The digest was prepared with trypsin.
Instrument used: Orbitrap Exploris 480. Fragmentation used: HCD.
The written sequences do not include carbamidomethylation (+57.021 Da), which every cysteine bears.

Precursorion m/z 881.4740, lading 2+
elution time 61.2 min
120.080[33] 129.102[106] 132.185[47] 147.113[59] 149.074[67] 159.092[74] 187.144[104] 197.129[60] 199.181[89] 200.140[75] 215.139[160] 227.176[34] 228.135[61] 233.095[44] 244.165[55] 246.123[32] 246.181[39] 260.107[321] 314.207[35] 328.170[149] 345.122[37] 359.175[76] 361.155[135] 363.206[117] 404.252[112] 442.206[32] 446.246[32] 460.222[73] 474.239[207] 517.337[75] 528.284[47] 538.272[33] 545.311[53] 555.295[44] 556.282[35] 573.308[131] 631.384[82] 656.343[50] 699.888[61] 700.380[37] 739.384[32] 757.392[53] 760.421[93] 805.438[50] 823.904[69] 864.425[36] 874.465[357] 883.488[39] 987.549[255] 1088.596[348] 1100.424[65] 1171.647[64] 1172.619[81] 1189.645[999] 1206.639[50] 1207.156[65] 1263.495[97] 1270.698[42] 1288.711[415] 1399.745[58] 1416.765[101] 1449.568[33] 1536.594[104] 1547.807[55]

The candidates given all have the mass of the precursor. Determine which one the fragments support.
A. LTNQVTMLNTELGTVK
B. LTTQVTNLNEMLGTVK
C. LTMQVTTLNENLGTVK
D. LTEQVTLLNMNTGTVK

C: LTMQVTTLNENLGTVK. Matched b and y ions: 7 for A, 6 for B, 16 for C and 6 for D.

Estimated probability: 99%
Identified fragments:
147.11  y1
246.18  y2
404.25  y4
517.34  y5
631.38  y6
760.42  y7
874.47  y8
987.55  y9
1088.60  y10
1189.65  y11
1288.71  y12
1416.77  y13
1547.81  y14
215.14  b2
474.24  b4
573.31  b5
129.10  y1-H2O
1172.62  y11-NH3
1270.70  y12-H2O
1399.75  y13-NH3
699.89  y13-H2O²⁺
700.38  y13-NH3²⁺
197.13  b2-H2O
328.17  b3-H2O
555.30  b5-H2O
556.28  b5-NH3
656.34  b6-H2O
757.39  b7-H2O
187.14  a2
446.25  a4
545.31  a5
200.14  int QV-CO
228.14  int QV
233.10  int TM
260.11  int MQ
359.18  int MQV
361.16  int TMQ
460.22  int TMQV